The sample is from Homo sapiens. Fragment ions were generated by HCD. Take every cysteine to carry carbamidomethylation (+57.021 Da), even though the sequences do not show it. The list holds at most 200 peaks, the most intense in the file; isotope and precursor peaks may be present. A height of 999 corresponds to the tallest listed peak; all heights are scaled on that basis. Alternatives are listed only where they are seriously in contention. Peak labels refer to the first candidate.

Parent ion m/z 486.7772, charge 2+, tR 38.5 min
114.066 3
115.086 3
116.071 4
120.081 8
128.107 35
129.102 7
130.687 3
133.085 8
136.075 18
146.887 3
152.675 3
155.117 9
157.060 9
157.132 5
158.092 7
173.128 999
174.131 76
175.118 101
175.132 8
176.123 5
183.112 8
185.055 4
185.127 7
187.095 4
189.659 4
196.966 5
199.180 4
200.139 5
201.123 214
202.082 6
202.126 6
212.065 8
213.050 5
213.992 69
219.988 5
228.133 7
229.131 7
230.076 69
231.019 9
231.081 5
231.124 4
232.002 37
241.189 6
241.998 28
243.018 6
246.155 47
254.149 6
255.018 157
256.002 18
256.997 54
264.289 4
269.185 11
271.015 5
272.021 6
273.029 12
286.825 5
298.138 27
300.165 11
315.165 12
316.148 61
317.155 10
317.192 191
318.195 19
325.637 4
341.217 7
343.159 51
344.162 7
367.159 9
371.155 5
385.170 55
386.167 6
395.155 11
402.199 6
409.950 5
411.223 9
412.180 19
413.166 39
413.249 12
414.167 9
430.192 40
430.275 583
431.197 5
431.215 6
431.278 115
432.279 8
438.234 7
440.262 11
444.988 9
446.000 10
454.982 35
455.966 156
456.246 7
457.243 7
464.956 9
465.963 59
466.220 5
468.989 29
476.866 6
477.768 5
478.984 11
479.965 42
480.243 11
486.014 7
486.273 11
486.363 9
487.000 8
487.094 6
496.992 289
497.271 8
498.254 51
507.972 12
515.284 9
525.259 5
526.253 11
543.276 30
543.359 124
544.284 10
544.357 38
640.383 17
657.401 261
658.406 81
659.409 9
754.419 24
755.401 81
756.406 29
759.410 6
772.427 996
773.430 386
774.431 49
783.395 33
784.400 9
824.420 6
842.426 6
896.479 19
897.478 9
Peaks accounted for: internal LA-CO = 157.13, y1-NH3 = 158.09, a2 = 173.13, a2 isotope = 174.13, y1 = 175.12, y1 isotope = 176.12, b2-H2O = 183.11, internal LA = 185.13, internal NI-CO = 200.14, b2 = 201.12, internal DN-CO = 202.08, b2 isotope = 202.13, internal NI = 228.13, y2-NH3 = 229.13, internal DN = 230.08, internal DN isotope = 231.08, y2 = 246.16, b3-H2O = 298.14, y3-NH3 = 300.17, b3 = 316.15, b3 isotope = 317.16, y3 = 317.19, y3 isotope = 318.20, internal NIL = 341.22, internal IDN = 343.16, internal IDN isotope = 344.16, a4 = 402.20, b4-H2O = 412.18, b4-NH3 = 413.17, y4-NH3 = 413.25, b4-NH3 isotope = 414.17, b4 = 430.19, y4 = 430.28, b4 isotope = 431.20, y4 isotope = 431.28, y4 2nd isotope = 432.28, internal IDNI = 456.25, precursor-H2O++ = 477.77, a5 = 515.28, b5-H2O = 525.26, b5-NH3 = 526.25, b5 = 543.28, y5 = 543.36, b5 isotope = 544.28, y6 = 657.40, y6 isotope = 658.41, y6 2nd isotope = 659.41, y7-H2O = 754.42, y7-NH3 = 755.40, y7-NH3 isotope = 756.41, y7 = 772.43, y7 isotope = 773.43, y7 2nd isotope = 774.43
Top hit: SIDNILAAR (0.99)
Modifications: none
Elemental formula: C41H73N13O14
Calculated monoisotopic mass: 971.5400 Da
Precursor error: -0.2 ppm
Share of listed intensity explained: 75%
Protein: Homeobox protein goosecoid (GSC, P56915)
Position in protein: 7-15
Protein's organism: Homo sapiens